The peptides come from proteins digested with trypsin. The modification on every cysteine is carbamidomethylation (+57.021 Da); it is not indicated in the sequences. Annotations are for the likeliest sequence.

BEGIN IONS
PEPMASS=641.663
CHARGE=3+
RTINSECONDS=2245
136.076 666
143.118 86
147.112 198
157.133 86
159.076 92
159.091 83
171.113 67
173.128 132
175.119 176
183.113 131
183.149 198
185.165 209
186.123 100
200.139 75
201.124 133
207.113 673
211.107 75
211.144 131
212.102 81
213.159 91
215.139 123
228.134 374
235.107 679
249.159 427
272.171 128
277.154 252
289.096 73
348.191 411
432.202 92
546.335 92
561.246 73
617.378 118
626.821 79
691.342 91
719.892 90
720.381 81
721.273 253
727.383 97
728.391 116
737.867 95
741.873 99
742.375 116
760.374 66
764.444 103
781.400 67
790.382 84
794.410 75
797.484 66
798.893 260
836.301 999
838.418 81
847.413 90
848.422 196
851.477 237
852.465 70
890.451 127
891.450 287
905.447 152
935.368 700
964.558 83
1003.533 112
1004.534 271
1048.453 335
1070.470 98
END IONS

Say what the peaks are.
228.134 b2, 798.893 y14^2+, 851.477 y8, 147.112 y1, 848.422 y15^2+, 905.447 y16^2+, 617.378 y6, 742.375 y13^2+ isotope, 764.444 y7, 741.873 y13^2+, 546.335 y5, 691.342 y12^2+, 790.382 y14-NH3^2+, 964.558 y9, 626.821 y11^2+, 200.139 a2, 211.107 b2-NH3

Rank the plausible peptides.
INVNTECQLSFAAATRK (99%)